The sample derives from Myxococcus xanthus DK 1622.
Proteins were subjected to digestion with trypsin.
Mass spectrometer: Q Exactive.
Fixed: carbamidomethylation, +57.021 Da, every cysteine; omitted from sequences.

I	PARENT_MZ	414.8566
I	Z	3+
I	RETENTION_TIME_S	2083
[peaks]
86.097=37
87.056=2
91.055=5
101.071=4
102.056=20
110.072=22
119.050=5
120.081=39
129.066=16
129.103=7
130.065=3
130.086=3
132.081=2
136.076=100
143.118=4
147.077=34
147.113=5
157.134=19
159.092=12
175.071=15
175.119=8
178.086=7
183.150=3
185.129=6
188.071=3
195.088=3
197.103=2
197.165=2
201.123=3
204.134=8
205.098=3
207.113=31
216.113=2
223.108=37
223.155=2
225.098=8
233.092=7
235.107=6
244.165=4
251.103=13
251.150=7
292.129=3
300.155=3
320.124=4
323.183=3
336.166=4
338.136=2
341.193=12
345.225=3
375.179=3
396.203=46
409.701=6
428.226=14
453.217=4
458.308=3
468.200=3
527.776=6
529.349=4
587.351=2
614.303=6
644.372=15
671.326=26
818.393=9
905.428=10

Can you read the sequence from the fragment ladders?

Precursor record: m/z 414.8566 | charge 3+ | neutral mass 1241.548 Da.

y series from the C-terminal end, starting value H2O + H+ (19.018):
y1 147.113: +128.095 = K
y2 204.134: +57.021 = G
y3 341.193: +137.059 = H
y4 428.226: +87.033 = S
y5 614.303: +186.077 = W
y6 671.326: +57.023 = G
y7 818.393: +147.067 = F
y8 905.428: +87.035 = S
From the final y ion to the whole peptide (MH+): 337.13 = a gap, not read here

The b-ion series, read from the N-terminus, with a start of 1.007 (one proton):
b2 175.071: +174.064 = a gap consistent with S + S
b3 338.136: +163.065 = Y

Together the steps give [gap 174.064]YSFGWSHGK, with each open stretch written as its mass.

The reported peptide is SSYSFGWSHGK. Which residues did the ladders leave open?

SS weighs 174.064, for the gap of 174.064.
The whole peptide comes to 1241.547 Da, against 1241.548 measured.

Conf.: near certain
Labelled peaks: {"imm(H)": 110.07, "imm(F)": 120.08, "y1-H2O": 129.10, "y1-NH3": 130.09, "imm(Y)": 136.08, "a2": 147.08, "y1": 147.11, "imm(W)": 159.09, "b2": 175.07, "int HG": 195.09, "int SH-CO": 197.10, "y2": 204.13, "int FG": 205.10, "int SF-CO": 207.11, "int SY-CO": 223.11, "int SH": 225.10, "int SY-H2O": 233.09, "int SF": 235.11, "int SY": 251.10, "int SFG": 292.13, "b3-H2O": 320.12, "y3-H2O": 323.18, "y6++": 336.17, "b3": 338.14, "y3": 341.19, "y7++": 409.70, "y4": 428.23, "y8++": 453.22, "int GWSH": 468.20, "y5": 614.30, "y6": 671.33, "y7": 818.39, "y8": 905.43}